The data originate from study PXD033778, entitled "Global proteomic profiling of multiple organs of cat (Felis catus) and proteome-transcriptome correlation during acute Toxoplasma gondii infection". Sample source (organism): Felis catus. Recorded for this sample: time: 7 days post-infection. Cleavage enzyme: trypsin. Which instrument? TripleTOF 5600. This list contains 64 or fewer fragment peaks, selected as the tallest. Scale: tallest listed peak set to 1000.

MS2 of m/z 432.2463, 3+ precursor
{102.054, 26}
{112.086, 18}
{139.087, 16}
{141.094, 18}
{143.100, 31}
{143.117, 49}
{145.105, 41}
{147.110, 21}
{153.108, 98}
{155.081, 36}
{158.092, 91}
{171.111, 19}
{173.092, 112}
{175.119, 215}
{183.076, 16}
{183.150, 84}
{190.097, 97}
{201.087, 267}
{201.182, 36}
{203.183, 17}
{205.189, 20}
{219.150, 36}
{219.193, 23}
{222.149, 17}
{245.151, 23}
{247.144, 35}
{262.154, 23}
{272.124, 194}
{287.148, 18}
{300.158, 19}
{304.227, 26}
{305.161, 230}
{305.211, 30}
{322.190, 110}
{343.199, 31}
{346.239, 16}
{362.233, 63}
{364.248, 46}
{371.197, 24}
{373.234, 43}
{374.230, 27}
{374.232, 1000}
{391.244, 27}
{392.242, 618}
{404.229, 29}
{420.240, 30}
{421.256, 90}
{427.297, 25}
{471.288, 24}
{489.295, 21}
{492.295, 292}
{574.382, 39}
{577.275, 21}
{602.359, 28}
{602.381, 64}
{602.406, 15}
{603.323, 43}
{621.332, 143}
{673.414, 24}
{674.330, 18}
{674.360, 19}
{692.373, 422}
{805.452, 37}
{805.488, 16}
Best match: (itraq8)-SRQERASR isolated at M+1, tentative; alternatively (itraq8)-STEAIRASR, speculative
Precursor neutral mass: 1293.717 Da (M+1 peak)
Annotated peaks (best match): y1-NH3 = 158.092; y1 = 175.119; y4++ = 245.151; y2 = 262.154; a1 = 364.248; b1 = 392.242; y4-H2O = 471.288; y4 = 489.295; b4 = 805.452